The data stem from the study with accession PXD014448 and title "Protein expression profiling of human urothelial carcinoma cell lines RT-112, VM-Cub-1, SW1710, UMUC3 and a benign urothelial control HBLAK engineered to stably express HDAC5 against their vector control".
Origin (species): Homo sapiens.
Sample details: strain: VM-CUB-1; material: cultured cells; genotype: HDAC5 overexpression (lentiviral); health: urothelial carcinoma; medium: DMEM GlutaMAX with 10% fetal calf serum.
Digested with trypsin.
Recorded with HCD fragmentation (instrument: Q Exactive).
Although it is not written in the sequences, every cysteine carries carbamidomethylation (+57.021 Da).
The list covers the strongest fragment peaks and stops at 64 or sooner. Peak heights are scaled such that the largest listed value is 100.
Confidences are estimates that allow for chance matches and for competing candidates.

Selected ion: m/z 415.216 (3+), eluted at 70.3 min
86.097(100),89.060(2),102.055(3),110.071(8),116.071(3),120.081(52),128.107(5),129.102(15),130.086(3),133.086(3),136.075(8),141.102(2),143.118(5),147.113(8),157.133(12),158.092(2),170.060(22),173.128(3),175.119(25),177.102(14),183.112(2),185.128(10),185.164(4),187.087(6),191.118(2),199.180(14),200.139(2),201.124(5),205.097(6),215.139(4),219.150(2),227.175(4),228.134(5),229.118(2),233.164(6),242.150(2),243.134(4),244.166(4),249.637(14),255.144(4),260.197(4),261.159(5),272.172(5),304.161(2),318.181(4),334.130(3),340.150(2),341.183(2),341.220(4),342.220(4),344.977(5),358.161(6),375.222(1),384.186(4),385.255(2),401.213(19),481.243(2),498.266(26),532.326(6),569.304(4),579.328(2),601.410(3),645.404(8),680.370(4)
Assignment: GFLEDLAPPER, 0.99
Modified residues: none | Theoretical neutral mass: 1242.6245 Da | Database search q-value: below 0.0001 | From protein: Nuclear pore complex protein Nup98-Nup96 (NUP98, P52948) | Organism: Homo sapiens | Measured neutral mass: 1242.626 Da | Order not shown by the fragments: G1-F2, E4-L6
Interpreted peaks: y1 175.119, y2 304.161, y3 401.213, y4 498.266, y4(2+) 249.637, y5 569.304, b2 205.097, b3 318.181, y1-NH3 158.092, y3-NH3 384.186, y4-NH3 481.243, b2-H2O 187.087, a2 177.102, internal-LA-CO 157.133, internal-LA 185.128, internal-DL-CO 201.124, internal-LE-CO 215.139, internal-DL 229.118, internal-FL-CO 233.164, internal-LE 243.134, internal-FL 261.159, internal-LED-H2O 340.150, internal-LED 358.161, imm. L/I 86.097, imm. E 102.055, imm. F 120.081